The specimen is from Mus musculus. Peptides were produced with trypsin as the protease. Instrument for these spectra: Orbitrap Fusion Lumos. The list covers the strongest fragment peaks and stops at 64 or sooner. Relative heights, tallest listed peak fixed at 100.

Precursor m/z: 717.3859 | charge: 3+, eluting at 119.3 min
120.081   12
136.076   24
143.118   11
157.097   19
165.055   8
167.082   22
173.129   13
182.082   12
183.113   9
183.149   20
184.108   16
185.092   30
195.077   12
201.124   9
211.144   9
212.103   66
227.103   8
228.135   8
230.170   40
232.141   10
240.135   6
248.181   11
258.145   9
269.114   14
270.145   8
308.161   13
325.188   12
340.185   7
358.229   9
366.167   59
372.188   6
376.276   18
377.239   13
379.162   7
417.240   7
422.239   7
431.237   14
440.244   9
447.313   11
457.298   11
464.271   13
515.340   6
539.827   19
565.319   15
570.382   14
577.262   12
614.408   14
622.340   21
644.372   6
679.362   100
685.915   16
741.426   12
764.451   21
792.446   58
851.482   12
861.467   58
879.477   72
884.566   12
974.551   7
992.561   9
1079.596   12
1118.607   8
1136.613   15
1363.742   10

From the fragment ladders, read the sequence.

The precursor ion at m/z 717.3859 carries charge 3+, so its neutral mass is 2149.136 Da.

y ladder, read from the C-terminal end, beginning with water plus a proton (19.018):
y1 182.082: +163.064 = Y
y2 269.114: +87.032 = S
y3 366.167: +97.053 = P
y5 577.262: +211.095 = possibly N + P
Step from the final y ion to the whole peptide (MH+): 1572.88 = a stretch that the mass alone does not identify

Stepping through the b ions from the N-terminus, beginning from a proton (1.007):
b1 377.239: +376.232 = F with the terminal +229.16
b2 464.271: +87.032 = S
b3 565.319: +101.048 = T
b4 622.340: +57.021 = G
b5 679.362: +57.022 = G
b6 792.446: +113.084 = L/I
b7 879.477: +87.031 = S
b8 992.561: +113.084 = L/I
b9 1079.596: +87.035 = S
b10 1136.613: +57.017 = G
b12 1363.742: +227.129 = possibly A + R, or L/I + N, or Q + V

Between the cleavages of b 1363.742 and y 577.262, by the precursor mass: 210.15 = possibly L/I + P

Partial sequence: (+229.16)-FSTGGLSLSG{227.129}{210.15}{211.095}PSY. L stands for leucine or isoleucine, which have the same mass.

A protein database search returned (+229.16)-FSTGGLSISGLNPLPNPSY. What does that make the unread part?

LN accounts for the 227.129 gap (calc. 227.127).
PL accounts for the 210.15 gap (calc. 210.137).
PN accounts for the 211.095 gap (calc. 211.096).
Calculated mass 2149.126 Da; observed 2149.136 Da.

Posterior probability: 0.99
Identified fragments: 182.082 -> y1 +Y; 269.114 -> y2 +S; 366.167 -> y3 +P; 577.262 -> y5 +PN; 377.239 -> b1 +(+229.16)-F; 464.271 -> b2 +S; 565.319 -> b3 +T; 622.340 -> b4 +G; 679.362 -> b5 +G; 792.446 -> b6 +L; 879.477 -> b7 +S; 992.561 -> b8 +I; 1079.596 -> b9 +S; 1136.613 -> b10 +G; 1363.742 -> b12 +LN; 861.467 -> b7-H2O; 974.551 -> b8-H2O; 1118.607 -> b10-H2O; 764.451 -> a6; 851.482 -> a7; 157.097 -> internal PS-CO; 167.082 -> internal PS-H2O; 173.129 -> internal LS-CO; 183.113 -> internal LS-H2O; 183.149 -> internal PL-CO; 184.108 -> internal NP-CO; 185.092 -> internal PS; 201.124 -> internal LS; 211.144 -> internal PL; 212.103 -> internal NP; 228.135 -> internal LN; 240.135 -> internal GLS-H2O; 258.145 -> internal GLS; 325.188 -> internal LNP; 372.188 -> internal SGLN; 422.239 -> internal NPLP; 120.081 -> Imm-F; 136.076 -> Imm-Y; 230.170 -> whole tag